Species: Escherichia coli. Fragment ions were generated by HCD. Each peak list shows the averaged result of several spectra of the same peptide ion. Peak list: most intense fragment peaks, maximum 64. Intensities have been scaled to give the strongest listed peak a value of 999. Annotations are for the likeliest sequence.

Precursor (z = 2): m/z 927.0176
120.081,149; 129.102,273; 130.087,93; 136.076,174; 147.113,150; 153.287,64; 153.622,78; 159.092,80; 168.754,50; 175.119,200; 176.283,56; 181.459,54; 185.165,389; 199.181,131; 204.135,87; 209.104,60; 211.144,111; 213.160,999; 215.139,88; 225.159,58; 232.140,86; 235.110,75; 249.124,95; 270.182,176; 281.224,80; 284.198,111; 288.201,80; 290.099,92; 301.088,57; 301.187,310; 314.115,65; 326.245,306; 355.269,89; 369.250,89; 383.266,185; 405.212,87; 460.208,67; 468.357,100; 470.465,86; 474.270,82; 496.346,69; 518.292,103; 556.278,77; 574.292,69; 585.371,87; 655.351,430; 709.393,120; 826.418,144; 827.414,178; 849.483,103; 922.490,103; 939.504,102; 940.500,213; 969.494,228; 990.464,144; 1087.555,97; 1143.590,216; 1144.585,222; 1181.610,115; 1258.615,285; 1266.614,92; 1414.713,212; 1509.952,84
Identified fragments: 175.119 [y1], 405.212 [y3], 518.292 [y4], 655.351 [y5], 827.414 [y7], 940.500 [y8], 1087.555 [y9], 1144.585 [y10], 1258.615 [y11], 1414.713 [y13], 213.160 [b2], 326.245 [b3], 496.346 [b5], 922.490 [y8-H2O], 185.165 [a2], 468.357 [a5], 215.139 [internal-LT], 270.182 [internal-LGV], 284.198 [internal-ILG], 383.266 [internal-ILGV], 120.081 [imm. F]
Matches:
1. VLILGVNGFIGN[Deamidated]HLTER - 0.65
2. VLILGVN[Deamidated]GFIGNHLTER - 0.30
Protein match: Bifunctional polymyxin resistance protein ArnA (arnA, P77398)
Position in protein: 318-334
Organism: Escherichia coli